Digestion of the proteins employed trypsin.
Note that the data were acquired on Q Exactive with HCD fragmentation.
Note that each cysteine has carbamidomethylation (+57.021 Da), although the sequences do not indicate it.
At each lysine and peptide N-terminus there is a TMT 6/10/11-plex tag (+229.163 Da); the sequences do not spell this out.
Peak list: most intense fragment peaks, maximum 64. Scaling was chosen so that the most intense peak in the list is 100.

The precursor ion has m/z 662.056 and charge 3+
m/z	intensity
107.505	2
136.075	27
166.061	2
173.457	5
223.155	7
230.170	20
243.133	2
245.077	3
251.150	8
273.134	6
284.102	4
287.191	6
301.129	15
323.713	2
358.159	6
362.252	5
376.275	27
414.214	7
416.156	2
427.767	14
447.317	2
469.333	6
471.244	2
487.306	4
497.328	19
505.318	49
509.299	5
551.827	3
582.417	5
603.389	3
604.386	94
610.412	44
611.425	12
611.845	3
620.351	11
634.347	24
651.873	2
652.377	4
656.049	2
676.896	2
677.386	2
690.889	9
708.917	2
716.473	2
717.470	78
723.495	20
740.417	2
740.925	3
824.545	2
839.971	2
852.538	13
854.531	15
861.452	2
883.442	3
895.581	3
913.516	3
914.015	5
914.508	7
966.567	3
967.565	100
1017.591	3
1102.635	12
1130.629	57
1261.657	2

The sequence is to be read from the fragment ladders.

Precursor neutral mass is 1983.146 Da (m/z 662.056, charge state 3+).

The y series is read from the C-terminus and starts from water plus a proton (19.018):
y1 376.275: +357.257 = K(+229.16)
y2 505.318: +129.043 = E
y3 604.386: +99.068 = V
y4 717.470: +113.084 = L/I
y5 854.531: +137.061 = H
y6 1017.591: +163.060 = Y
y8 1261.657: +244.066 = possibly D + E
Step from the last y ion to MH+: 722.50 = a stretch that the mass alone does not identify

b ions, from the N-terminus, starting at a proton (1.007):
b1 287.191: +286.184 = G with the terminal +229.16
b3 497.328: +210.137 = possibly L/I + P
b4 610.412: +113.084 = L/I
b5 723.495: +113.083 = L/I
b6 852.538: +129.043 = E
b7 967.565: +115.027 = D
b8 1130.629: +163.064 = Y

Combined: G[gap 210.137]LLEDYHLVEK. These steps give only the mass of each gap. Read L as L or I.

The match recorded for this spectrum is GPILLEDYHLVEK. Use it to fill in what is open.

210.137 Da is PI, whose residues add up to 210.137.
Peptide mass: 1983.145 Da (calculated).

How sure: 0.99
Fragment matches: {"136.075": "imm Y", "223.155": "HL-CO internal", "230.170": "cleaved tag", "243.133": "LE internal", "245.077": "ED internal", "251.150": "HL internal", "273.134": "YH-CO internal", "287.191": "b1+", "301.129": "YH internal", "358.159": "LED internal", "376.275": "y1+", "414.214": "YHL internal", "416.156": "DYH internal", "427.767": "y5++", "469.333": "a3+", "471.244": "LLED internal", "487.306": "y2-H2O+", "497.328": "b3+", "505.318": "y2+", "509.299": "y6++", "582.417": "a4+", "604.386": "y3+", "610.412": "b4+", "634.347": "b9++", "656.049": "prec-H2O+++", "690.889": "b10++", "717.470": "y4+", "723.495": "b5+", "740.417": "b11++", "824.545": "a6+", "852.538": "b6+", "854.531": "y5+", "967.565": "b7+", "1017.591": "y6+", "1102.635": "a8+", "1130.629": "b8+", "1261.657": "y8+"}